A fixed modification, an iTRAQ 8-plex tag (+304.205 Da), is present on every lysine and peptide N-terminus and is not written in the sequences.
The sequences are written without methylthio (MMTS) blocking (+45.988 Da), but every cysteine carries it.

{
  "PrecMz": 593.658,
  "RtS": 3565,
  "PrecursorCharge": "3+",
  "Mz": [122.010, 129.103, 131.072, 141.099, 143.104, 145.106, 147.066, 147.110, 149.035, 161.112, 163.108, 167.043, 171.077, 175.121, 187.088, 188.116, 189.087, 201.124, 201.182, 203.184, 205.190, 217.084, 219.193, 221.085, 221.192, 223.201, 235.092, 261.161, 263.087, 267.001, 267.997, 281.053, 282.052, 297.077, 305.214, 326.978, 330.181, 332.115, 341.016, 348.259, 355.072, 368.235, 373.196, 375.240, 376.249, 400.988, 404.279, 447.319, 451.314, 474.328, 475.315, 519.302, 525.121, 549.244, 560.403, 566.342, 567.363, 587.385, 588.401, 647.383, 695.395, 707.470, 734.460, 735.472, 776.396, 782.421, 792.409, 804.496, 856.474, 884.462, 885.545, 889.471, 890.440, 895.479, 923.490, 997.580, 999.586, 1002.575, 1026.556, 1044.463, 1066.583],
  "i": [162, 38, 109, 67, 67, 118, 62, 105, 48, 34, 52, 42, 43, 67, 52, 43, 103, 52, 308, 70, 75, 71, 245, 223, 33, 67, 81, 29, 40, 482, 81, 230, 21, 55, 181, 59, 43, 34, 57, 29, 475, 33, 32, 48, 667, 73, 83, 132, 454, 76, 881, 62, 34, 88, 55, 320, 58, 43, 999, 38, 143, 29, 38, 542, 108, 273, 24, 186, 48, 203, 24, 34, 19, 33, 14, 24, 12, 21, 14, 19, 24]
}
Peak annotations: [(451.314, "y1"), (566.342, "y2"), (695.395, "y3"), (782.421, "y4"), (376.249, "b1"), (475.315, "b2"), (588.401, "b3"), (735.472, "b4"), (884.462, "b5"), (1066.583, "b7-H2O"), (348.259, "a1"), (447.319, "a2"), (560.403, "a3"), (707.470, "a4"), (856.474, "a5"), (201.124, "internal-LS"), (235.092, "internal-CL-CO"), (261.161, "internal-LF"), (263.087, "internal-CL"), (305.214, "tag ion")]
Assignment: AVLFCLSEDK (99%)
Formula: C65[13C]14H131N17[15N]2O22S2
Theoretical neutral mass: 1777.9568 Da
Share of listed intensity explained: 51%
Backbone bonds with an ion: 9 of 9
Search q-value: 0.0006
Species: Homo sapiens
Precursor neutral mass: 1777.952 Da

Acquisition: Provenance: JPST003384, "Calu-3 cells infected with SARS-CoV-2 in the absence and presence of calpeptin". Source species: Homo sapiens. Recorded for this sample: strain: Calu-3; material: cells. For digestion, trypsin was used. Which instrument? TripleTOF 5600.